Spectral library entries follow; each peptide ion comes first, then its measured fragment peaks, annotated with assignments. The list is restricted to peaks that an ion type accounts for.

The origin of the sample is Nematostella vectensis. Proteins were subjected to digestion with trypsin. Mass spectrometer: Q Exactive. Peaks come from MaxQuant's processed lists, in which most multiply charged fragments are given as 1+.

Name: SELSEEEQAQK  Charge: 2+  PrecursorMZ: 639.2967
101.071   39 (imm(Q))
102.055   53 (imm(E))
129.102   197 (y1-H2O)
130.086   93 (y1-NH3)
147.113   115 (y1)
173.128   44 (internal LS-CO)
189.087   454 (a2)
199.071   26 (b2-H2O)
200.103   15 (internal QA)
201.123   80 (internal LS)
217.082   999 (b2)
257.160   43 (y2-H2O)
258.145   50 (y2-NH3)
275.172   52 (y2)
312.155   22 (b3-H2O)
328.163   13 (internal QAQ)
330.165   132 (b3)
346.209   119 (y3)
417.197   25 (b4)
456.259   13 (y4-H2O)
457.239   17 (y4-NH3)
474.267   64 (y4)
474.715   13 (y8²⁺)
531.260   19 (y9²⁺)
603.311   119 (y5)
732.350   180 (y6)
843.381   44 (y7-H2O)
861.392   259 (y7)
930.409   24 (y8-H2O)
931.400   44 (y8-NH3)
948.426   678 (y8)
1061.516   248 (y9)
Est. probability: 99%